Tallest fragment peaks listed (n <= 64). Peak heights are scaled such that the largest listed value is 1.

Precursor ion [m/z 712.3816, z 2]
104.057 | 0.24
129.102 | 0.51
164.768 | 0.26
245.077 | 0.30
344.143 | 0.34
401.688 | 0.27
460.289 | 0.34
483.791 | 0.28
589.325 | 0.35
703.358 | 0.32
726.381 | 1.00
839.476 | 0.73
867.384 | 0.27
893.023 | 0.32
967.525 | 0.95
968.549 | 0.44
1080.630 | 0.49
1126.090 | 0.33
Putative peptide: EDVLQIHEATLR - 99%
Mods: none
Formula: C61H102N18O21
Monoisotopic mass: 1422.7467 Da
Explained intensity: 58%
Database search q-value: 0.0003
Protein match: Trimethylamine methyltransferase (CPZ25_014370, A0A4P9CC87)
Location: 11-22
Taxon: Eubacterium maltosivorans
Identified fragments: 245.077 [b2], 344.143 [b3], 460.289 [y4], 589.325 [y5], 726.381 [y6], 839.476 [y7], 967.525 [y8], 1080.630 [y9]

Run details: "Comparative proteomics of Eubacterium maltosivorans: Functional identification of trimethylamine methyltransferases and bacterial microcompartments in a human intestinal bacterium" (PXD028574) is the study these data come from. The sample comes from Eubacterium maltosivorans. Sample conditions: material: cells; medium: basal medium with 2.5 g/L peptone and 2.5 g/L yeast extract; treatment: carnitine; dose: 20 mM; time: late exponential phase. The peptides come from proteins digested with trypsin. MS instrument: Orbitrap Exploris 480 | fragmentation: HCD.